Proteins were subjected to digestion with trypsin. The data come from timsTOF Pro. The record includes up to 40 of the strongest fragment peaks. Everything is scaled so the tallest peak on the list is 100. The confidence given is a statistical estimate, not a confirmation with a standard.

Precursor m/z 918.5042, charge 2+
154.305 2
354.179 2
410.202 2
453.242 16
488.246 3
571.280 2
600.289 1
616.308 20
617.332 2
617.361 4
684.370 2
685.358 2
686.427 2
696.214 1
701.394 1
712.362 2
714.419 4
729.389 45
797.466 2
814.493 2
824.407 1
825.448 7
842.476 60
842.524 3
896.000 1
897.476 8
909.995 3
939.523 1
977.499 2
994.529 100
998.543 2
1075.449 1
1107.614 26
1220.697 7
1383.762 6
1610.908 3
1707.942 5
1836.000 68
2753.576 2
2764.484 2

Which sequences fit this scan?
[Carbamidomethyl]-APQVYILPPPAEQLSR, 85%; something unlisted, 15%

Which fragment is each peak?
994.529,y9
1836.000,precursor
842.476,b7
729.389,b6
1107.614,y10
616.308,b5
453.242,b4
897.476,y8
1220.697,y11
825.448,b7-NH3
1383.762,y12
1707.942,y15
714.419,int PQVYIL
488.246,int PQVY
909.995,precursor-NH3++
354.179,b3
977.499,y9-NH3
685.358,y6-H2O
712.362,b6-NH3
701.394,a6
939.523,b8

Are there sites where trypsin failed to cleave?
Zero missed sites.

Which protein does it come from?
Immunoglobulin heavy constant gamma 2B (Ighg2b, P01867), residues 233 to 248 (other genes whose proteins hold it: 3).

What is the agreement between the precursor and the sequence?
The calculated m/z comes out at 918.5043, for an error of -0.2 ppm.